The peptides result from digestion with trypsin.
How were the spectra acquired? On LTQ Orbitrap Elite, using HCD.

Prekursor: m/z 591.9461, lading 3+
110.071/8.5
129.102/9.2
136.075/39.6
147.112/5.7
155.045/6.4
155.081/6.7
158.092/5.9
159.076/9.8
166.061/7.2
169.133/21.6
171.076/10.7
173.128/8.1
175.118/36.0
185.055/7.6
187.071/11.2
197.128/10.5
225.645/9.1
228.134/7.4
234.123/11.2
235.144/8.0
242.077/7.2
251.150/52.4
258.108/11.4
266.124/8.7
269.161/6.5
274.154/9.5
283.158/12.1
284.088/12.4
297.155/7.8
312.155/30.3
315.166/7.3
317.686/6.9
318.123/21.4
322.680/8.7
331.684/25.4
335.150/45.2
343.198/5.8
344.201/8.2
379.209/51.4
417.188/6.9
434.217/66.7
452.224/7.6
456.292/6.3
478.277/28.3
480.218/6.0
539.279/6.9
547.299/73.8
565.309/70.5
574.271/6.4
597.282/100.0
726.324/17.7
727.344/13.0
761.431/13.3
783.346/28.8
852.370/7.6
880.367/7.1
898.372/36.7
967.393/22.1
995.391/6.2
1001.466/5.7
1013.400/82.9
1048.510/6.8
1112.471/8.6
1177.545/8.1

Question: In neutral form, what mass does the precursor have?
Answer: A neutral mass of 1772.816 Da follows from (m/z − 1.00728) × 3.

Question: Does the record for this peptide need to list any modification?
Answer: Yes, record formylation on S9 and carbamidomethylation on C14.

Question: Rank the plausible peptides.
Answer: LHQVSPVDS(+27.99)GEYVC(+57.02)R (90%)

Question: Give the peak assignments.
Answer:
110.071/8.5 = imm(H)
129.102/9.2 = ?
136.075/39.6 = imm(Y)
147.112/5.7 = ?
155.045/6.4 = ?
155.081/6.7 = ?
158.092/5.9 = y1-NH3
159.076/9.8 = internal GE-CO
166.061/7.2 = ?
169.133/21.6 = internal PV-CO
171.076/10.7 = ?
173.128/8.1 = ?
175.118/36.0 = y1
185.055/7.6 = ?
187.071/11.2 = internal GE
197.128/10.5 = internal PV
225.645/9.1 = ?
228.134/7.4 = internal QV
234.123/11.2 = ?
235.144/8.0 = ?
242.077/7.2 = ?
251.150/52.4 = b2
258.108/11.4 = ?
266.124/8.7 = internal HQ
269.161/6.5 = ?
274.154/9.5 = b5-H2O^2
283.158/12.1 = b5^2
284.088/12.4 = ?
297.155/7.8 = internal QVS-H2O
312.155/30.3 = internal PVD
315.166/7.3 = internal QVS
317.686/6.9 = ?
318.123/21.4 = y2-NH3
322.680/8.7 = b6-H2O^2
331.684/25.4 = b6^2
335.150/45.2 = y2
343.198/5.8 = ?
344.201/8.2 = ?
379.209/51.4 = b3
417.188/6.9 = y3-NH3
434.217/66.7 = y3
452.224/7.6 = internal HQVS
456.292/6.3 = ?
478.277/28.3 = b4
480.218/6.0 = ?
539.279/6.9 = ?
547.299/73.8 = b5-H2O
565.309/70.5 = b5
574.271/6.4 = ?
597.282/100.0 = y4
726.324/17.7 = y5
727.344/13.0 = ?
761.431/13.3 = b7
783.346/28.8 = y6
852.370/7.6 = ?
880.367/7.1 = y7-H2O
898.372/36.7 = y7
967.393/22.1 = ?
995.391/6.2 = y8-H2O
1001.466/5.7 = ?
1013.400/82.9 = y8
1048.510/6.8 = b10
1112.471/8.6 = y9
1177.545/8.1 = b11

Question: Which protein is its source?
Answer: Basement membrane-specific heparan sulfate proteoglycan core protein (Hspg2, E9PZ16), residues 2394 to 2408.

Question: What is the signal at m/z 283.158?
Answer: m/z 283.158 is assigned as b5^2, that is, the first 5 residues (LHQVS), charge 2+.

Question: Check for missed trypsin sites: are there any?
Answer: Count: 0.

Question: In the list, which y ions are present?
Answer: y1, y2, y3, y4, y5, y6, y7, y8 and y9.